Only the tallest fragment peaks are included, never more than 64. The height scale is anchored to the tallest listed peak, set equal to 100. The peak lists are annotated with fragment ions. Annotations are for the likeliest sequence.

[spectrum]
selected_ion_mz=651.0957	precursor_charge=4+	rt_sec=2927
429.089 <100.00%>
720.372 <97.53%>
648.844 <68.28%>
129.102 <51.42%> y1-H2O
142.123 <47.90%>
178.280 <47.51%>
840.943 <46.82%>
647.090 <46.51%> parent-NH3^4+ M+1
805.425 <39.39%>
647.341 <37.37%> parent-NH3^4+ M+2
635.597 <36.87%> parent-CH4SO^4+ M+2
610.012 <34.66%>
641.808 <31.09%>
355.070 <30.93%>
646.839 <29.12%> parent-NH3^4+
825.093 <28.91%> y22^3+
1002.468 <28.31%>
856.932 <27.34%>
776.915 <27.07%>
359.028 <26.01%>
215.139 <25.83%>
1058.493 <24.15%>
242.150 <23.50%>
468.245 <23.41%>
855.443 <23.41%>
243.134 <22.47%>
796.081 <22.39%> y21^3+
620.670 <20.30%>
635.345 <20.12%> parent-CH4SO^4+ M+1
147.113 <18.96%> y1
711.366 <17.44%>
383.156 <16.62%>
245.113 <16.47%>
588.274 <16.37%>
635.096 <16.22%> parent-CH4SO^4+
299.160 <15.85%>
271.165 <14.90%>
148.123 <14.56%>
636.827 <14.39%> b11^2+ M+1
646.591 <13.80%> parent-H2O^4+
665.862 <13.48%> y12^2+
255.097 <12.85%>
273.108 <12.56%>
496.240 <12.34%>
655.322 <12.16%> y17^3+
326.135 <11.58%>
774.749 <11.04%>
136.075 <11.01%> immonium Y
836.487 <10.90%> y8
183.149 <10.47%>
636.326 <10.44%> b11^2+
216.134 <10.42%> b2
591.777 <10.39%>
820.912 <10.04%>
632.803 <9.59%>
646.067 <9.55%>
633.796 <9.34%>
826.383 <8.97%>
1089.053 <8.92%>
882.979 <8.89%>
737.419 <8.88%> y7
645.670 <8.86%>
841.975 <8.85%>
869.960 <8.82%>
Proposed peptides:
1. KSPILVYGHM(+15.99)EPHM(+15.99)IVSFLGSVK [85%]
Molecular formula: C119H189N29O32S2
Theoretical neutral mass: 2600.3495 Da
Precursor mass error: +1.6 ppm
Explained intensity: 27%
Source protein: D-alanine--D-alanyl carrier protein ligase (dltA, P39581)
Position in protein: 52-74
Taxon: Bacillus subtilis
Measured neutral mass: 2600.354 Da
Order not shown by the fragments: P3-V6, Y7-E11, P12-I15, S17-V22

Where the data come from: The sample was obtained from Bacillus subtilis subsp. subtilis str. 168. Sample details: strain: 168; material: cells, soluble proteome; treatment: in-cell crosslinking with DSSO; extract: crosslinked peptides enriched by cation exchange and size exclusion chromatography. Proteins were cut into peptides with trypsin. Instrument: Orbitrap Fusion Lumos.